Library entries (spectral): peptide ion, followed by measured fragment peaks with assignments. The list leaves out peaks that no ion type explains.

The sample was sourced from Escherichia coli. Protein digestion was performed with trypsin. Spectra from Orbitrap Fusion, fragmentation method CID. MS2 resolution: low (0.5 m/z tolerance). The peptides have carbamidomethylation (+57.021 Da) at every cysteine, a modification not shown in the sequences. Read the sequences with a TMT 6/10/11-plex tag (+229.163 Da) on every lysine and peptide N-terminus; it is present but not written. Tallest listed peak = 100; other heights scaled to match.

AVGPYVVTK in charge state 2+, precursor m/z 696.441
273.22 13 a_1
301.26 36 b_1
372.24 12 a_2
376.25 30 y_1
377.12 3 y_1+i
400.26 35 b_2
401.33 4 b_2+i
457.31 26 b_3
477.36 34 y_2
478.54 7 y_2+i
546.39 32 y_8(2+)
576.28 28 y_3
675.29 18 y_4
687.42 21 precursor-18(2+)
717.41 8 b_5
816.47 26 b_6
915.56 25 b_7
916.46 3 b_7+i
917.47 9 y_6-18
935.47 48 y_6
936.46 9 y_6+i
992.57 100 y_7
993.71 17 y_7+i
1016.52 21 b_8
1017.69 5 b_8+i
1091.60 49 y_8
1092.49 6 y_8+i
Confidence in the match: 99%

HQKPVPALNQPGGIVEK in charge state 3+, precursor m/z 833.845
376.29 9 y_1
426.87 13 b_3(2+)
505.26 12 y_2
506.27 4 y_2+i
524.99 37 b_5(2+) or b_10(3+)
604.34 25 y_3
605.33 10 y_3+i
608.81 17 b_7(2+)
665.44 19 b_8(2+)
722.38 26 b_9(2+)
726.36 8 y_12(2+)
774.47 10 y_5
786.41 94 b_10(2+)
852.49 8 b_3
853.51 3 b_3+i
892.04 7 b_13(2+)
928.55 100 y_7
929.52 64 y_7+i
948.52 13 b_14(2+)
998.05 6 b_15(2+)
1039.59 6 y_8-17
1048.65 26 b_5
1049.66 12 b_5+i
1056.61 5 y_8
1057.65 3 y_8+i
1062.91 13 b_16(2+)
1170.54 9 y_9
1216.74 5 b_7
1283.67 4 y_10
1284.68 3 y_10+i
1329.85 3 b_8
1443.89 5 b_9
1444.77 3 b_9+i
1451.84 7 y_12
1452.91 8 y_12+i
1571.94 6 b_10
1572.88 7 b_10+i
Confidence in the match: 99%

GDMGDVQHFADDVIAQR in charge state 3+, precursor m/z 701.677
374.16 11 y_3
402.24 17 b_2
403.11 6 b_2+i
487.13 6 y_4
535.55 83 b_8(2+)
586.42 100 y_5 or y_10(2+)
590.33 10 b_4
608.67 24 b_9(2+)
644.60 44 b_10(2+)
705.17 7 b_5
759.65 54 b_12(2+)
804.37 21 b_6
805.48 12 b_6+i
809.27 42 b_13(2+)
816.43 46 y_7
817.56 17 y_7+i
851.85 10 y_15(2+)
865.62 17 b_14(2+)
887.42 78 y_8
888.44 43 y_8+i
914.46 7 b_7-18
932.29 96 b_7
933.38 44 b_7+i
965.25 9 b_16(2+)
1034.43 45 y_9
1171.49 17 y_10
1172.45 12 y_10+i
Confidence in the match: 99%

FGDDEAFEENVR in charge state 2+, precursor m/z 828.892
349.20 4 a_1
371.14 3 y_3-17
377.20 9 b_1
388.18 14 y_3
434.20 3 b_2
517.18 23 y_4
549.26 68 b_3
664.26 85 b_4
765.40 6 a_5
793.32 38 y_6 or b_5
820.02 34 precursor-18(2+)
864.38 62 y_7
865.29 8 y_7+i
975.39 11 y_8-18
983.46 8 a_7
993.45 100 y_8
994.56 12 y_8+i
1011.42 35 b_7
1012.60 2 b_7+i
1090.52 5 y_9-18
1108.42 94 y_9
1140.48 47 b_8
1141.53 6 b_8+i
1205.50 3 y_10-18
1223.49 8 y_10
1241.51 2 a_9
1251.47 2 b_9-18
1269.48 25 b_9
1270.54 4 b_9+i
1280.50 31 y_11
1281.49 3 y_11+i
1383.53 19 b_10
1384.57 2 b_10+i
1454.61 3 a_11
1482.60 20 b_11
Confidence in the match: 99%